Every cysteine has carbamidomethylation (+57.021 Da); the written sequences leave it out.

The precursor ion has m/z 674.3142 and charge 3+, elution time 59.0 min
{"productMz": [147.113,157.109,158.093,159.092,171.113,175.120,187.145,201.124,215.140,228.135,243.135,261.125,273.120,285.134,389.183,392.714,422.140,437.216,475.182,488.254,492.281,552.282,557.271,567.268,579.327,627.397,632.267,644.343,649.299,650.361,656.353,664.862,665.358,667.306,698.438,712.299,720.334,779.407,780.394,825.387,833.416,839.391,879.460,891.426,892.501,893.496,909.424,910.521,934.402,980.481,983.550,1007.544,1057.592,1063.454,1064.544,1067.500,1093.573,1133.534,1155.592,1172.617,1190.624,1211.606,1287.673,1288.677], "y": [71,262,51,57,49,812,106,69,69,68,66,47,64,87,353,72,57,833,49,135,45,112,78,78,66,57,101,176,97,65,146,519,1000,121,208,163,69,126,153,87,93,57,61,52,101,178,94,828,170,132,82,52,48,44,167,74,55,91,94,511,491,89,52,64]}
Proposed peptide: M(+15.99)KSSDFLESAELDSGGFGK (fairly high, 90%)
Modified residues: oxidation on M1
Formula: C86H133N21O33S
Theoretical neutral mass: 2019.9095 Da
Intensity explained: 12%
Bonds covered: 9 of 18
Measured neutral mass: 2019.921 Da
Interpreted peaks: 147.11 y1, 552.28 y6, 649.30 y7-H2O, 667.31 y7, 712.30 b6, 720.33 y14-NH3++, 780.39 y8, 825.39 b7, 891.43 y9-H2O, 909.42 y9, 980.48 y10, 1067.50 y11

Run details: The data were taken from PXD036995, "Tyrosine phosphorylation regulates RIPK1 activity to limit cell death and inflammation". The material is from Homo sapiens. Experimental condition: strain: HEK293T; material: cells; genotype: overexpression of Flag-tagged human RIPK1; treatment: anti-Flag pull-down of Flag-RIPK1; extract: anti-Flag immunoprecipitate, in-gel tryptic digest. Protein digestion was performed with trypsin. Mass spectrometer Orbitrap Fusion, fragmentation HCD.